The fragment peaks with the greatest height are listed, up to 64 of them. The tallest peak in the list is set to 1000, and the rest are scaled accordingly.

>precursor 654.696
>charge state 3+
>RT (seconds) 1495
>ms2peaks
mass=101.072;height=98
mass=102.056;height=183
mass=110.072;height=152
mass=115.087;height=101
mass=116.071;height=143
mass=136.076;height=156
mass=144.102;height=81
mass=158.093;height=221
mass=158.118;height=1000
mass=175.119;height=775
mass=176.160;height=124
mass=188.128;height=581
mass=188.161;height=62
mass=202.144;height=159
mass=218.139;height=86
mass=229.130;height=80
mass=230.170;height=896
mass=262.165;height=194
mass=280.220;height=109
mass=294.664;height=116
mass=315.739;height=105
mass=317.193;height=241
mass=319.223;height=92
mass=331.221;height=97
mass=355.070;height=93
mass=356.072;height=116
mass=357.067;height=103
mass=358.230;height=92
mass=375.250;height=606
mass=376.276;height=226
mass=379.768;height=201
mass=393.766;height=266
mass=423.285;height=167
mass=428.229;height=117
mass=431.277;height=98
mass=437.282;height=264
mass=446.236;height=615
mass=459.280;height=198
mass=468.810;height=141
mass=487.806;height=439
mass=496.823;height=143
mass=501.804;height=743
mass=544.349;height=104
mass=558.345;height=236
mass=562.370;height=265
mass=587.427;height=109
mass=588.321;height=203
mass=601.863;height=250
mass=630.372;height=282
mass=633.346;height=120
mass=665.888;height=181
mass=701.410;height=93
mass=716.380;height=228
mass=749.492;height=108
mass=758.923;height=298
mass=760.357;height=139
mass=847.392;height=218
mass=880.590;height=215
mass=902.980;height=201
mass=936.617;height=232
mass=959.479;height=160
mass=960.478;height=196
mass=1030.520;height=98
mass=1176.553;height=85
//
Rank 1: (tmt)-K(tmt)AQSELSGAADEAAR
Estimated confidence: 99%
Molecular formula: C76[13C]8H142N22[15N]2O29 | Explained intensity: 45% | Protein match: ATP synthase F(1) complex subunit delta, mitochondrial (Atp5f1d, Q9D3D9) | Location: 136-150 | Organism: Mus musculus | Order taken from the database: A2-Q3
Fragment annotation: intact tag (230.170); y1 (175.119); b5++ (501.804); y4 (446.236); b11++ (758.923); b8++ (630.372); b3++ (393.766); b4++ (437.282); b7++ (601.863); y3 (317.193); b6++ (558.345); y1-NH3 (158.093); y9 (847.392); y10 (960.478); imm E (102.056); b9++ (665.888); y8 (760.357); y4-H2O (428.229); b1 (587.427); imm Q (101.072); b10++ (701.410); y12 (1176.553); y2-NH3 (229.130)

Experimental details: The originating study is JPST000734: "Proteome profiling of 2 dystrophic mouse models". Species: Mus musculus. Recorded for this sample: strain: C57BL/6 background; material: tibialis anterior muscle; health: mixed: healthy and Duchenne muscular dystrophy models; time: 16 weeks of age; multiplexed genotypes: wild type, mdx, mdx52 (3 mice each); fraction: IEF fraction 62. Peptides were generated by digestion with trypsin. Run on Q Exactive, fragmented with HCD.